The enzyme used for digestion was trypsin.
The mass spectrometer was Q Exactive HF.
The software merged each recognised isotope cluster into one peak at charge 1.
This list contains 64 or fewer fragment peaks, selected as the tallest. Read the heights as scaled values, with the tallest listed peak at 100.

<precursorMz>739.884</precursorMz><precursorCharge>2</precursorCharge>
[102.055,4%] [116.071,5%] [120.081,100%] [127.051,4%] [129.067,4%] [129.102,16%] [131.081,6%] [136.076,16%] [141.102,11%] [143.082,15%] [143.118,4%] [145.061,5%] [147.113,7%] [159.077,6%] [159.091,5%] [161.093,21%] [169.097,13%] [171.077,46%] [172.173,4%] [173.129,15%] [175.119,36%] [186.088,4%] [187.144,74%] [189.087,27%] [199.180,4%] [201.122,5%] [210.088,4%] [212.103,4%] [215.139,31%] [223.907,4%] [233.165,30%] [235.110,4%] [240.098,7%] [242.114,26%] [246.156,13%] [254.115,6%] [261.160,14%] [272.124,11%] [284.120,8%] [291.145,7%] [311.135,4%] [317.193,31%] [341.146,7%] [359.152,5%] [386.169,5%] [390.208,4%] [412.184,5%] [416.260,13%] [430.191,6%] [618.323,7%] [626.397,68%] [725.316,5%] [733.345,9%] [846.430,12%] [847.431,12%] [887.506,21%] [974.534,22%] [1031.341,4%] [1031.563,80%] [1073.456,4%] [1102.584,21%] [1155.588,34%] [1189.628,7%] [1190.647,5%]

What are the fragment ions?
y1+ +R = 175.119, y2+ +A = 246.156, y3+ +A = 317.193, y4+ +V = 416.260, y6+ +PI = 626.397, y8+ +FN = 887.506, y9+ +S = 974.534, y10+ +G = 1031.563, y11+ +A = 1102.584, y12+ +S = 1189.628, b2+ +TS = 189.087, b2-H2O+ = 171.077, b3-H2O+ = 272.124, b4-H2O+ = 359.152, b5-H2O+ = 430.191, a2+ = 161.093, int(GS-H2O) = 127.051, int(AG) = 129.067, int(SA-CO) = 131.081, int(AA) = 143.082, int(GS) = 145.061, int(SA) = 159.077, int(NP) = 212.103, immonium F = 120.081

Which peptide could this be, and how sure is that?
1. TSTSAGSFNPIVAAR [99%]

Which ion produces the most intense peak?
Identity of m/z 120.081: immonium F - the immonium ion of phenylalanine.